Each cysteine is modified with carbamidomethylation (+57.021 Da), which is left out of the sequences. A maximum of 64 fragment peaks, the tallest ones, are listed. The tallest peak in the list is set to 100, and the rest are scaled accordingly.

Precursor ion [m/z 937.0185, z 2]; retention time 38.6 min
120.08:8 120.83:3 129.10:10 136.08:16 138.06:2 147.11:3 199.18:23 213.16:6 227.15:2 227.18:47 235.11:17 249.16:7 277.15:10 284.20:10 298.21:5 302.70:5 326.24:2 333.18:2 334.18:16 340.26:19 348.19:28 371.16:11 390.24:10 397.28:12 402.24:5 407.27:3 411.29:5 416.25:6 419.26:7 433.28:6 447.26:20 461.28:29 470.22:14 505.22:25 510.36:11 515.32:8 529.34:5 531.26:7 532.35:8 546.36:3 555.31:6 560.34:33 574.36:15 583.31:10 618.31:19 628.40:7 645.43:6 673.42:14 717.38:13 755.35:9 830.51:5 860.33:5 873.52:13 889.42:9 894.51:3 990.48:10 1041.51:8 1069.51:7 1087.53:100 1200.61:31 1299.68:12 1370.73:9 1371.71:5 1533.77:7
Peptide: LLIYAVLPTGDVIGDS[Formyl]AK, probable
Modifications: formylation on S16; Molecular formula: C86H141N19O27; Mass error: -1.1 ppm; Source protein: Alpha-2-macroglobulin (A2M, P01023); Neutral mass: 1872.022 Da
Fragment matches:
y1-H2O: 129.10
Y immonium: 136.08
y1: 147.11
a2: 199.18
int VL: 213.16
b2: 227.18
int YA: 235.11
int IY-CO: 249.16
int IY: 277.15
int AVL: 284.20
y3: 333.18
int YAV: 334.18
b3: 340.26
int IYA: 348.19
int PTGD: 371.16
int LIY: 390.24
int IYAV: 447.26
int LIYA: 461.28
int PTGDV: 470.22
y5: 505.22
a5: 546.36
b5: 574.36
int PTGDVI: 583.31
y6: 618.31
a6: 645.43
b6: 673.42
y7: 717.38
y9: 889.42
y10: 990.48
y11-H2O: 1069.51
y11: 1087.53
y12: 1200.61
y13: 1299.68
y14: 1370.73
y15: 1533.77

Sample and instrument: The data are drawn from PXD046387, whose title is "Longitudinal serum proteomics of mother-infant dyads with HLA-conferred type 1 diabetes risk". The sample was taken from Homo sapiens. Sample details: material: serum; clinical group: HLA-conferred type 1 diabetes risk. Protein cleavage by trypsin. The measurements used Q Exactive HF as the mass spectrometer and HCD for fragmentation.